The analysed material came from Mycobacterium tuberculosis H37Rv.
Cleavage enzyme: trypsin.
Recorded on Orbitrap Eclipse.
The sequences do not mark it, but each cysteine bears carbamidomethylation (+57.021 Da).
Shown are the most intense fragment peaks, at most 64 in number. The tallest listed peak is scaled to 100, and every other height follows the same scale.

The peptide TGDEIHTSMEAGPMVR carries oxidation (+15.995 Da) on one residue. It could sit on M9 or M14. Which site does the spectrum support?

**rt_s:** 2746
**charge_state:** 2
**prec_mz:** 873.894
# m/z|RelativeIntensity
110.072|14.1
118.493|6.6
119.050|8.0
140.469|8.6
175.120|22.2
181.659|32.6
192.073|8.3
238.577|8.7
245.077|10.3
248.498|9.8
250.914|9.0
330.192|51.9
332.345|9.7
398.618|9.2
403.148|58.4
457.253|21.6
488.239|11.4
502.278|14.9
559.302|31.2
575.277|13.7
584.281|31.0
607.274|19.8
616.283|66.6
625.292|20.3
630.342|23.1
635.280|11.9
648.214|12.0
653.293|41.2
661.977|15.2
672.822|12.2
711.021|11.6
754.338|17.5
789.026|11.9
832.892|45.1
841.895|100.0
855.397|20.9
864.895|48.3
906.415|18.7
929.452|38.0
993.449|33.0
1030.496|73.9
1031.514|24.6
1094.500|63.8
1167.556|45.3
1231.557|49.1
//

There is a fit between y(4) at 502.278, y(5) at 559.302 and y(6) at 630.342 and M9, and none between y(4) at 502.278, y(5) at 559.302 and y(6) at 630.342 and M14. It sits on M9: TGDEIHTSM[Oxidation]EAGPMVR.

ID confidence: almost certain
Peak identities: 841.895 [p-64^2+], 1030.496 [y(10)-64], 616.283 [y(11)^2+], 1094.500 [y(10)], 403.148 [b(4)], 1231.557 [y(11)], 864.895 [p-18^2+], 1167.556 [y(11)-64], 653.293 [b(6)], 929.452 [y(9)-64], 993.449 [y(9)], 559.302 [y(5)], 584.281 [y(11)-64^2+], 630.342 [y(6)], 175.120 [y(1)], 625.292 [a(6)], 607.274 [y(11)-18^2+], 906.415 [y(8)], 754.338 [b(7)], 502.278 [y(4)], 110.072 [imm. H], 672.822 [y(12)^2+], 635.280 [b(6)-18], 245.077 [internal-DE]